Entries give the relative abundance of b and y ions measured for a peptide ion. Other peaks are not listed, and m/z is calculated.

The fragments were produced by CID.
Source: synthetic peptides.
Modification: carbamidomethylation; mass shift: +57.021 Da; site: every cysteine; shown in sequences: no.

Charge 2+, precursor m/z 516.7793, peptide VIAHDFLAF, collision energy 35
933.483 5 (y8+)
867.472 1000 (b8+)
820.399 77 (y7+)
796.435 435 (b7+)
749.362 3 (y6+)
683.351 44 (b6+)
612.303 4 (y5+)
536.283 3 (b5+)
497.276 3 (y4+)
467.245 3 (y8++)
434.240 255 (b8++)
421.256 9 (b4+)
410.703 2 (y7++)
398.721 14 (b7++)
375.184 1 (y6++)
350.207 18 (y3+)
284.197 2 (b3+)
237.123 217 (y2+)
213.160 17 (b2+)
211.132 1 (b4++)
166.086 343 (y1+)

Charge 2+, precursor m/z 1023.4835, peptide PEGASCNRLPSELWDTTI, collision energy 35
1948.907 1 (y17+)
1819.864 16 (y16+)
1762.843 6 (y15+)
1712.770 30 (b15+)
1691.806 38 (y14+)
1604.774 25 (y13+)
1597.743 82 (b14+)
1444.743 34 (y12+)
1411.663 322 (b13+)
1330.700 31 (y11+)
1298.579 223 (b12+)
1174.599 60 (y10+)
1169.537 72 (b11+)
1082.505 40 (b10+)
1061.515 291 (y9+)
985.452 649 (b9+)
974.957 18 (y17++)
964.462 25 (y8+)
957.936 228 (b17++)
910.436 65 (y16++)
881.925 16 (y15++)
877.430 42 (y7+)
872.368 149 (b8+)
856.888 1000 (b15++)
846.406 16 (y14++)
802.891 15 (y13++)
799.375 240 (b14++)
748.388 53 (y6+)
716.267 23 (b7+)
706.335 176 (b13++)
665.854 8 (y11++)
649.793 76 (b12++)
635.304 73 (y5+)
602.224 9 (b6+)
585.272 54 (b11++)
493.230 6 (b9++)
449.224 7 (y4+)
442.193 17 (b5+)
355.161 19 (b4+)
334.197 5 (y3+)
284.124 1 (b3+)

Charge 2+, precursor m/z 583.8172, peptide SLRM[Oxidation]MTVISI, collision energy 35
1035.533 45 (b9+)
966.511 15 (y8+)
948.501 1000 (b8+)
835.416 520 (b7+)
810.410 11 (y7+)
736.348 57 (b6+)
663.375 7 (y6+)
635.300 41 (b5+)
540.301 26 (y9++)
532.334 49 (y5+)
518.270 678 (b9++)
504.260 140 (b4+)
483.759 10 (y8++)
474.754 310 (b8++)
431.286 24 (y4+)
418.212 77 (b7++)
357.224 25 (b3+)
332.218 169 (y3+)
318.154 2 (b5++)
219.134 422 (y2+)
201.123 86 (b2+)

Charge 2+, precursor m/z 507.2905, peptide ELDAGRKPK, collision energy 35
867.468 275 (b8+)
771.447 753 (y7+)
770.416 456 (b7+)
656.420 471 (y6+)
642.321 281 (b6+)
528.362 221 (y4+)
442.769 1000 (y8++)
434.238 885 (b8++)
429.198 914 (b4+)
372.261 40 (y3+)
358.161 140 (b3+)
328.714 955 (y6++)
244.166 467 (y2+)
243.134 172 (b2+)
147.113 68 (y1+)

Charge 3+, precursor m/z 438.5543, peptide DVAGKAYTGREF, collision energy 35
1019.527 1 (b10+)
971.495 1 (y8+)
843.400 1 (y7+)
806.404 1 (b8+)
772.362 1 (y6+)
705.357 3 (b7+)
609.299 8 (y5+)
599.814 1 (y11++)
574.788 10 (b11++)
550.280 1000 (y10++)
542.293 51 (b6+)
514.762 39 (y9++)
510.267 4 (b10++)
508.251 14 (y4+)
486.251 1 (y8++)
471.256 1 (b5+)
451.230 1 (y3+)
432.217 1 (b9++)
422.203 5 (y7++)
403.706 9 (b8++)
386.685 2 (y6++)
353.182 3 (b7++)
343.161 1 (b4+)
305.153 10 (y5++)
295.129 3 (y2+)
286.140 9 (b3+)
254.629 1 (y4++)
236.132 3 (b5++)
226.119 1 (y3++)
215.103 98 (b2+)
166.086 5 (y1+)